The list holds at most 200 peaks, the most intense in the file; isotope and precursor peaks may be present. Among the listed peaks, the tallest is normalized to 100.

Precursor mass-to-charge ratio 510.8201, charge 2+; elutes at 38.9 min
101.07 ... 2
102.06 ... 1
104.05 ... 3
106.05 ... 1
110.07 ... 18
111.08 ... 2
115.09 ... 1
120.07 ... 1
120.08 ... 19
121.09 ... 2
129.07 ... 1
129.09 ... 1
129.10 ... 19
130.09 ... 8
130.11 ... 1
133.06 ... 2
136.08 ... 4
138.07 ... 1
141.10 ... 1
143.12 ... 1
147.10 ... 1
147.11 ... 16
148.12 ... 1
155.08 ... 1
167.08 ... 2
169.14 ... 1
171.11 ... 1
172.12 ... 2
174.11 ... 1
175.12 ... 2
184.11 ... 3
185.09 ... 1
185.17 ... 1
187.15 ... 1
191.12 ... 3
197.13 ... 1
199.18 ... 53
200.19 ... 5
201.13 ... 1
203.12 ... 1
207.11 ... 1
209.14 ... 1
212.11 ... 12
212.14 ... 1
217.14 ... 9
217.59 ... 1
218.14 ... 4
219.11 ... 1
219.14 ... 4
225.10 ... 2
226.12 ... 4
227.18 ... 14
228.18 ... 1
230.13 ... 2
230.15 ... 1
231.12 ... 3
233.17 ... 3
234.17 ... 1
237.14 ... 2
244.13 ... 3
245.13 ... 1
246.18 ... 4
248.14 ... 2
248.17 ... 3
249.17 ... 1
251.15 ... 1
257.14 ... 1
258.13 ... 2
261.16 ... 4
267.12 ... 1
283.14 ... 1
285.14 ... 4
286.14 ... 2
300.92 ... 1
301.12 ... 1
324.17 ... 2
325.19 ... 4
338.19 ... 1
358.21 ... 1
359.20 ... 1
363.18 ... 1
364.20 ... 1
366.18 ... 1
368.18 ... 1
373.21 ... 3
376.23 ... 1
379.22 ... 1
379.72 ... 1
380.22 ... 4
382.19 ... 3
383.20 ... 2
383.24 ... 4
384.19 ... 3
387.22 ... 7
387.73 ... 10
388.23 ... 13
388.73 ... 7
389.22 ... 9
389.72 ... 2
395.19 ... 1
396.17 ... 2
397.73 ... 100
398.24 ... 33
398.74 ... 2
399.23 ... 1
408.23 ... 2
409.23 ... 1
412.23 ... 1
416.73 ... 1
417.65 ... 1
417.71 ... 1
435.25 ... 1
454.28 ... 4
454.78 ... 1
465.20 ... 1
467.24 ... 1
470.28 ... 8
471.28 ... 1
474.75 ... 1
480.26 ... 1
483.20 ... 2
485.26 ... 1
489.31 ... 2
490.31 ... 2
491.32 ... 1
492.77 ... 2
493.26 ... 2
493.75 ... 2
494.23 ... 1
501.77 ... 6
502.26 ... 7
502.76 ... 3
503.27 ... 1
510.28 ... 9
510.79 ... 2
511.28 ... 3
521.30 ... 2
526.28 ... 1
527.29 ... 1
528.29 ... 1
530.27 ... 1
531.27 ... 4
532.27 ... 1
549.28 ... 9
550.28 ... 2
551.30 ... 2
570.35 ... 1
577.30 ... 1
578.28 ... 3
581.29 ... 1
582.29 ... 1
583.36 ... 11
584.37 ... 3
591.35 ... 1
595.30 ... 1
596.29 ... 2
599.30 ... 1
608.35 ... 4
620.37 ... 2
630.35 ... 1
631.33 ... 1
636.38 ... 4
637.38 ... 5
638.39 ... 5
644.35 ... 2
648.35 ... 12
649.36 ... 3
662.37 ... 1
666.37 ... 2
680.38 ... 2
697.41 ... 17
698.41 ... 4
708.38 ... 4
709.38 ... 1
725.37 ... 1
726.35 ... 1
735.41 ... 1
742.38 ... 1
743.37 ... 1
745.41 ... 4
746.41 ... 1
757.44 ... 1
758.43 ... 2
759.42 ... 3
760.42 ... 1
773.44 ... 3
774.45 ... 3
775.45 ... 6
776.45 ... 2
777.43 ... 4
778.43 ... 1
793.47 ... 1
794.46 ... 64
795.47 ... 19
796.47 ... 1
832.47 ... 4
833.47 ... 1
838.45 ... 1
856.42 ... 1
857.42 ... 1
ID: LLPNLSHVK
Confidence: 0.99
Alternative assignments: -
Modifications: none; Molecular formula: C47H81N13O12; Calculated mass: 1019.6128 Da; Explained intensity: 62%; From protein: UDP-N-acetylmuramoylalanine--D-glutamate ligase (murD, A0ABP2AZR2); Location: 363-371; Protein's organism: Leuconostoc gasicomitatum; Neutral mass: 1019.626 Da; Residues whose order the peaks leave open: none
Annotated peaks:
110.07  Imm-H
111.08  Imm-H isotope
129.10  y1-H2O
130.09  y1-NH3
130.11  y1-H2O isotope
147.11  y1
148.12  y1 isotope
184.11  internal-PN-CO
199.18  a2
200.19  a2 isotope
201.13  internal-LS
209.14  internal-HV-CO
212.11  internal-PN
225.10  internal-SH
227.18  b2
228.18  b2 isotope
237.14  internal-HV
246.18  y2
324.17  internal-SHV
325.19  internal-LPN
338.19  internal-LSH
379.72  b7-NH3++
383.24  y3
388.23  b7++
388.73  b7++ isotope
389.22  y7-NH3++
389.72  y7-NH3++ isotope
397.73  y7++
398.24  y7++ isotope
398.74  y7++ 2nd isotope
412.23  internal-PNLS
454.28  y8++
454.78  y8++ isotope
470.28  y4
471.28  y4 isotope
549.28  internal-PNLSH
550.28  internal-PNLSH isotope
583.36  y5
584.37  y5 isotope
648.35  internal-PNLSHV
649.36  internal-PNLSHV isotope
680.38  y6-NH3
697.41  y6
698.41  y6 isotope
757.44  b7-H2O
758.43  b7-NH3
775.45  b7
776.45  b7 isotope
777.43  y7-NH3
794.46  y7
795.47  y7 isotope
796.47  y7 2nd isotope

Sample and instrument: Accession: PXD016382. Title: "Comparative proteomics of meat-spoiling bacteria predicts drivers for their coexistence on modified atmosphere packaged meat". Conditions of this sample: material: bacterial cells; medium: meat simulation medium; time: exponential growth phase. Proteins were subjected to digestion with trypsin. Fragmentation was carried out by HCD, with Q Exactive HF-X as the instrument.